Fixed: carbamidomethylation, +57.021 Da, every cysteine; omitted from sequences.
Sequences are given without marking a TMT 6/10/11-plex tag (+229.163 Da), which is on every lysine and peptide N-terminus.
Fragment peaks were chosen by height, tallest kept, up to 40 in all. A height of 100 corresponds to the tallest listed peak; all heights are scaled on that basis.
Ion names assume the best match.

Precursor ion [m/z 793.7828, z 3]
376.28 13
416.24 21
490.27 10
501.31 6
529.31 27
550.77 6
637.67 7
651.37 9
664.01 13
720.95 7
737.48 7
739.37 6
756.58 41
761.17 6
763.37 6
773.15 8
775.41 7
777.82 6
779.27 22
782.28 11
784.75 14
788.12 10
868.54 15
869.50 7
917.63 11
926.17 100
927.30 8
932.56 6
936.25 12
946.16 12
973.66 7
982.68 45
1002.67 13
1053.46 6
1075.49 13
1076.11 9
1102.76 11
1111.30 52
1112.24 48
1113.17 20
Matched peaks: 376.28 is y1; 490.27 is y6^2; 664.01 is y9^2; 720.95 is y10^2; 756.58 is y11^2; 926.17 is y14^2; 982.68 is y15^2; 416.24 is b1; 529.31 is b2; 739.37 is b4; 868.54 is b5; 1053.46 is b7; 651.37 is b9^2; 946.16 is b14^2; 1002.67 is b15^2; 973.66 is y15-H2O^2; 501.31 is a2; 788.12 is p-H2O^3; 869.50 is b5+i
Best candidate: WLPLEANPEVTNQFLK with a sodium ion in place of a proton (+21.982 Da); the site is not settled (probable)
Protein: Ubiquitin carboxyl-terminal hydrolase isozyme L3 (UCHL3, P15374)
Protein positions: 6-21
Species: Homo sapiens
Observed mass: 2378.327 Da

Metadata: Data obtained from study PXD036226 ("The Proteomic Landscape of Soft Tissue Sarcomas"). The sample was prepared from Homo sapiens. Recorded for this sample: material: formalin-fixed paraffin-embedded tumour tissue; clinical group: soft tissue sarcoma; mixed: 10 sarcoma patient samples plus pooled reference; fraction: high-pH fraction 04. Protease: trypsin. The spectra come from Orbitrap Fusion Lumos, and fragmentation was by CID. Fragment tolerance: 0.5 m/z.